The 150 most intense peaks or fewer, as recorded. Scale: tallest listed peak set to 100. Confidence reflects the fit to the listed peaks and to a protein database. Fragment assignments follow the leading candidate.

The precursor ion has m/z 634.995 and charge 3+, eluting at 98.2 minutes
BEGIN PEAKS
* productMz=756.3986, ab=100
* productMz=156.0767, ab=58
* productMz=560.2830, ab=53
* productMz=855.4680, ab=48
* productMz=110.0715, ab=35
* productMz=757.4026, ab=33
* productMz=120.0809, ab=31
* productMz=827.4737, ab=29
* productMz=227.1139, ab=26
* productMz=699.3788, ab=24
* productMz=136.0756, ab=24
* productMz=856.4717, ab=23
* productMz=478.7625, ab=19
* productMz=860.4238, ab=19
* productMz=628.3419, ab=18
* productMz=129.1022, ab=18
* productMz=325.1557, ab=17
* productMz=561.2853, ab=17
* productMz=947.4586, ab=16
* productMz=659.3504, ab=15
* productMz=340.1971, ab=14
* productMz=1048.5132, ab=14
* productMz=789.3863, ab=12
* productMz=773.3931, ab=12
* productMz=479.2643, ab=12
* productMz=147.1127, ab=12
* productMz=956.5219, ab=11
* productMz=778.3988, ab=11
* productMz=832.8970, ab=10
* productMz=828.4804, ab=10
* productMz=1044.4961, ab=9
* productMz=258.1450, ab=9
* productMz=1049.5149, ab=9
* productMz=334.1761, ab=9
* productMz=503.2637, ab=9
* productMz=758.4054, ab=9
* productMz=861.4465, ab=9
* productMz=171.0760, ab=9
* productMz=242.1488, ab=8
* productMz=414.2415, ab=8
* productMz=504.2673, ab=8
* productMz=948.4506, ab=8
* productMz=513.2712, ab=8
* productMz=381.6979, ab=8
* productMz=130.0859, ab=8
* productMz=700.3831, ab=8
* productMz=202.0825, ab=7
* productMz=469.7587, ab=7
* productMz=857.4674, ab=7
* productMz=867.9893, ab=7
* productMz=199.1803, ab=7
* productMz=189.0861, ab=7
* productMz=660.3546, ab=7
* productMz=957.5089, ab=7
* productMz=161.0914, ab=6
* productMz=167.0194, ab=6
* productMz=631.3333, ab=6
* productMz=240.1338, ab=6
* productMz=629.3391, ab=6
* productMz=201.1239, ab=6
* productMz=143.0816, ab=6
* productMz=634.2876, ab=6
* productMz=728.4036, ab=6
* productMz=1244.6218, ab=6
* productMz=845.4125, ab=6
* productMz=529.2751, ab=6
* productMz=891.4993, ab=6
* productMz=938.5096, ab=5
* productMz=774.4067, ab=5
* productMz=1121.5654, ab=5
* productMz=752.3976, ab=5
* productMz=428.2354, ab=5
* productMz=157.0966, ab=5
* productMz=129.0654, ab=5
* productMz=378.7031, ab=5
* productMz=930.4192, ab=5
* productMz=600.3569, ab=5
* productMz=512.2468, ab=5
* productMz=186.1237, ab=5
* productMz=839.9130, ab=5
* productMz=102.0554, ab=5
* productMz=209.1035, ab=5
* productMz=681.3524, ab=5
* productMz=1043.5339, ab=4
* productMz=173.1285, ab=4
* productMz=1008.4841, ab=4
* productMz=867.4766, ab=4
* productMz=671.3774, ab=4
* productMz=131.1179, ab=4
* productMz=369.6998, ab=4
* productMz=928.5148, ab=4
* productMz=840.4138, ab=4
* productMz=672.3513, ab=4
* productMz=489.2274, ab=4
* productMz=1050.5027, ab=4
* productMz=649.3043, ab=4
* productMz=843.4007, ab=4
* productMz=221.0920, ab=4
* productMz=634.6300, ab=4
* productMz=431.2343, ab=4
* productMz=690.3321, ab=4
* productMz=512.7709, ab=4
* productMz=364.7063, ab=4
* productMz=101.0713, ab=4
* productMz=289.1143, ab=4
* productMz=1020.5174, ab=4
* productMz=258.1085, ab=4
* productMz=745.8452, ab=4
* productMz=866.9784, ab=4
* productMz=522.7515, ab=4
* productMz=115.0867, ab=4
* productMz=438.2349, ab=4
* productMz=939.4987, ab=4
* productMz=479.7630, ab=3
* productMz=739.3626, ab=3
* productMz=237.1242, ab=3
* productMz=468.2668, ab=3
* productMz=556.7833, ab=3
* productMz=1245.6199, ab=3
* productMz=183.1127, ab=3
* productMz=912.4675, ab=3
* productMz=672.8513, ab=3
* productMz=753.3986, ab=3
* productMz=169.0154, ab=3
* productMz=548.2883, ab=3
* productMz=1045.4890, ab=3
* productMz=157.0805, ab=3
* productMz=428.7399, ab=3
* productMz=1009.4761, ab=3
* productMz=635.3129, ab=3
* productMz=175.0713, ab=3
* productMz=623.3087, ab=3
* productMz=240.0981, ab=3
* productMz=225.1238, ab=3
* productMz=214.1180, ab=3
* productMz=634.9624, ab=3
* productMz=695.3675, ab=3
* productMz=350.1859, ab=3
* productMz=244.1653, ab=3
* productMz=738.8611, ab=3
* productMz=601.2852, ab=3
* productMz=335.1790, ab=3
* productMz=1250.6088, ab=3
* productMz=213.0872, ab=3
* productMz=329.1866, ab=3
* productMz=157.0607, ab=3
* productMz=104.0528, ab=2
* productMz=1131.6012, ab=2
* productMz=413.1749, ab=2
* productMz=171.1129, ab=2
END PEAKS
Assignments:
156.0767: y(1)
227.1139: y(2)
340.1971: y(3)
503.2637: y(4)
560.2830: y(5)
659.3504: y(6)
773.3931: y(7)
860.4238: y(8)
947.4586: y(9)
1048.5132: y(10)
529.2751: b(5)
628.3419: b(6)
699.3788: b(7)
756.3986: b(8)
378.7031: b(8)++
855.4680: b(9)
428.2354: b(9)++
956.5219: b(10)
478.7625: b(10)++
1244.6218: b(13)
672.3513: b(14)++
209.1035: y(2)-H2O
843.4007: y(8)-NH3
512.2468: b(5)-NH3
369.6998: b(8)-H2O++
938.5096: b(10)-H2O
939.4987: b(10)-NH3
469.7587: b(10)-H2O++
513.2712: b(11)-H2O++
556.7833: b(12)-H2O++
728.4036: a(8)
827.4737: a(9)
928.5148: a(10)
101.0713: int(AG-CO)
129.0654: int(AG)
129.1022: int(GV-CO)
157.0607: int(SS-H2O)
157.0966: int(GV)
161.0914: int(TS-CO)
171.0760: int(TS-H2O)
171.1129: int(VA)
173.1285: int(IS-CO)
175.0713: int(SS)
183.1127: int(IS-H2O)
186.1237: int(NV-CO)
189.0861: int(TS)
201.1239: int(IS)
202.0825: int(SN)
214.1180: int(NV)
221.0920: int(GY)
240.1338: int(SVA-H2O)
258.1450: int(SVA)
289.1143: int(SSN)
334.1761: int(GYL)
110.0715: imm H
136.0756: imm Y
157.0805: y(1) isotope
335.1790: int(GYL) isotope
428.7399: b(9)++ isotope
479.2643: b(10)++ isotope
479.7630: b(10)++ 2nd isotope
561.2853: y(5) isotope
660.3546: y(6) isotope
672.8513: b(14)++ isotope
700.3831: b(7) isotope
757.4026: b(8) isotope
758.4054: b(8) 2nd isotope
828.4804: a(9) isotope
856.4717: b(9) isotope
857.4674: b(9) 2nd isotope
1049.5149: y(10) isotope
1245.6199: b(13) isotope
Match: DGRISVAGVTSSNVGYLAH - 99%
Calculated mass: 1901.9595 Da | Explained intensity: 68% | Bond coverage: 14 of 18 | Organism: Homo sapiens | Measured neutral mass: 1901.963 Da | Residues whose order the peaks leave open: D1-S5

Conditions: The biological material was derived from Homo sapiens. The sample: method: Q Exactive, LC-MS/MS. Precursor fragmentation: HCD.